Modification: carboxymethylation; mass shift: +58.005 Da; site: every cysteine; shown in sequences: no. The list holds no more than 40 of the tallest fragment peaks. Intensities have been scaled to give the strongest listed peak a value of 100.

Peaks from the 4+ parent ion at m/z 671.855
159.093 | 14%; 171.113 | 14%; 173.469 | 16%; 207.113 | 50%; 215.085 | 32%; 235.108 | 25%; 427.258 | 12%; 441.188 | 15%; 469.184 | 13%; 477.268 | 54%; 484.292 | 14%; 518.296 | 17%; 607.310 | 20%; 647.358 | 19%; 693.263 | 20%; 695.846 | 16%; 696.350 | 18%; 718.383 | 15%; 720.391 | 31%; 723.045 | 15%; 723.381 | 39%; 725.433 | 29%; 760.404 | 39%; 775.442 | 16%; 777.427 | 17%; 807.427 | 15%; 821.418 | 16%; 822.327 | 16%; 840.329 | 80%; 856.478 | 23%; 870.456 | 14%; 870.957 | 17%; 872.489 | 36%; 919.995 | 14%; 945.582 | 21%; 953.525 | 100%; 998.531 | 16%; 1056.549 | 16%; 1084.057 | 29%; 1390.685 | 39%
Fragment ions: 718.383 (y6), 1390.685 (y12), 695.846 (y12^2), 870.456 (y15^2), 919.995 (y16^2), 723.045 (y20^3), 171.113 (b2), 518.296 (b5), 1084.057 (b21^2), 696.350 (y12^2 13C), 723.381 (y20^3 13C), 870.957 (y15^2 13C)
Proposed sequence: AVSFIGN[+0.9840]GVVVHLPGLFEEAEKNEK
Probability correct: 0.75
Other contenders: something unlisted, probability 0.25

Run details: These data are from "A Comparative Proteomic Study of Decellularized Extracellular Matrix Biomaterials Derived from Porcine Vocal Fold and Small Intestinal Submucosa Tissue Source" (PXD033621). The sample under study is from Sus scrofa. Recorded for this sample: material: vocal fold; treatment: decellularized. Digestion protease: trypsin. What were the spectra measured on? Orbitrap Fusion.